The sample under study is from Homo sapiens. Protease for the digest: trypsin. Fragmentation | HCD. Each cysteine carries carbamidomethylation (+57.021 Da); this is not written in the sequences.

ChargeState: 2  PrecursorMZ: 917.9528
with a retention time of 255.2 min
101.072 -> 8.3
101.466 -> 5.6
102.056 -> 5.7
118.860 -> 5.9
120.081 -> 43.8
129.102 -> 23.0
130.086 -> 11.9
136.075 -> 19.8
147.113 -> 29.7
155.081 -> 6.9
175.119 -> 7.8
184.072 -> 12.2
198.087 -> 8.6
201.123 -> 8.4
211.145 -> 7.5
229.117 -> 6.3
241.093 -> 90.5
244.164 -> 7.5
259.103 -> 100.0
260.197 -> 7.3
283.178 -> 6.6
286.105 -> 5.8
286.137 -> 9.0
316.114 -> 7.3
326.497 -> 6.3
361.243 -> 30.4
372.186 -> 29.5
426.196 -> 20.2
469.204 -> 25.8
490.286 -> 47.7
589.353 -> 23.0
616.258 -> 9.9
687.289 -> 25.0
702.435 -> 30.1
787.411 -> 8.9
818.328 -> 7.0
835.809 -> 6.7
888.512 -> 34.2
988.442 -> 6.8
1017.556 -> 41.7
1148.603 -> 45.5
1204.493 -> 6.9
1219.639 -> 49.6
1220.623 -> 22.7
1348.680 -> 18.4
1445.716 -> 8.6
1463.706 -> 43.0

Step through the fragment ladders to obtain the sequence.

Precursor: m/z 917.9528; charge: 2+; neutral mass: 1833.891 Da.

y series (read from the C-terminus; start 19.018, water plus a proton):
y1 147.113: +128.095 = K
y2 260.197: +113.084 = L/I
y3 361.243: +101.046 = T
y4 490.286: +129.043 = E
y5 589.353: +99.067 = V
y6 702.435: +113.082 = L/I
y7 888.512: +186.077 = W
y8 1017.556: +129.044 = E
y9 1148.603: +131.047 = M
y10 1219.639: +71.036 = A
y11 1348.680: +129.041 = E
y12 1463.706: +115.026 = D
From: last y ion; to: whole peptide (MH+); difference: 371.19 = an unassigned stretch

Reading the b ions from the N-terminus, with a proton (1.007) as the start:
b 259.103: +258.096 = tentatively E + E
b 372.186: +113.083 = L/I
b 616.258: +244.072 = a gap that fits D + E, or M(+15.99) + P (order open)
b 687.289: +71.031 = A
b 818.328: +131.039 = M

Combined: [gap 258.096]LDEAMEWLVETLK. These steps give only the mass of each gap. Each L may be isoleucine.

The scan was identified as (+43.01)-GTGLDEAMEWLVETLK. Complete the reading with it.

- (+43.01)-GTG: calculated 258.096, observed 258.096
The peptide's calculated mass is 1833.882 Da.

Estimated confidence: 99%
Annotation: 102.056 is imm. E, 129.102 is y1-H2O, 130.086 is y1-NH3, 147.113 is y1, 184.072 is b2-H2O, 201.123 is internal LD-CO, 229.117 is internal LD, 241.093 is b3-H2O, 259.103 is b3, 260.197 is y2, 286.137 is internal GLD, 316.114 is internal DEA, 361.243 is y3, 372.186 is b4, 469.204 is b5-H2O, 490.286 is y4, 589.353 is y5, 616.258 is b6, 687.289 is b7, 702.435 is y6, 818.328 is b8, 888.512 is y7, 1017.556 is y8, 1148.603 is y9, 1219.639 is y10, 1348.680 is y11, 1445.716 is y12-H2O, 1463.706 is y12